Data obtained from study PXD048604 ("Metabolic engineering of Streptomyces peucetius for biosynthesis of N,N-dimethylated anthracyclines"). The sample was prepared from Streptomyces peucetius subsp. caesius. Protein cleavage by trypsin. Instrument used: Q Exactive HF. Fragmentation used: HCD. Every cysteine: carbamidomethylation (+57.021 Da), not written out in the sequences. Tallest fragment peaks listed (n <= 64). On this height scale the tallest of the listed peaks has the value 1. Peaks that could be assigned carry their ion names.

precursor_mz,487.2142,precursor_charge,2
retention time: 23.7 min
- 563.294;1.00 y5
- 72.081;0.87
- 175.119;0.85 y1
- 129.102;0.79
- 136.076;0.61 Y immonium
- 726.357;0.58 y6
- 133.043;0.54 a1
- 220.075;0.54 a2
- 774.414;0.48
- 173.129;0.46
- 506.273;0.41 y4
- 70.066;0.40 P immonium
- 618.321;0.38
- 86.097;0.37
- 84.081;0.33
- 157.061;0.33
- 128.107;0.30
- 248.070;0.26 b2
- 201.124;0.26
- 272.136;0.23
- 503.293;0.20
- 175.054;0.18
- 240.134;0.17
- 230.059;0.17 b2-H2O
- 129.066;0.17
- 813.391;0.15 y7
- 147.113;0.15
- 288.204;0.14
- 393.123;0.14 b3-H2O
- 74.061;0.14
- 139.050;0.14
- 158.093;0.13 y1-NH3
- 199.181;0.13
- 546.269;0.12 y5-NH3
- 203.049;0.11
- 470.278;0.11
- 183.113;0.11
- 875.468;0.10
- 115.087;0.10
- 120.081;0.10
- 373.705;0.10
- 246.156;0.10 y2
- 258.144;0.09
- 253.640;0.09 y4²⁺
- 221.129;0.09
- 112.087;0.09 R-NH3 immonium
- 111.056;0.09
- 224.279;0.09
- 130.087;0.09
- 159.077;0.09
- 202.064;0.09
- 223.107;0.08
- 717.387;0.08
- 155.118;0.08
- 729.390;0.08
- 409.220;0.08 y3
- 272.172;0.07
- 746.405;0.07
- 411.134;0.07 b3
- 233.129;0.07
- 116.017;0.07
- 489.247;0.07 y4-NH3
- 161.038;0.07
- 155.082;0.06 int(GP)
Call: CSYGPYAR
Match probability: 99%
PTMs: only the fixed ones
Theoretical neutral mass: 972.4124 Da
Explained intensity: 44%
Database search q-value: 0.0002
Protein: 1,2-phenylacetyl-CoA epoxidase subunit A (paaA, A0ABY6IBH4)
Observed mass: 972.414 Da
Order not shown by the fragments: none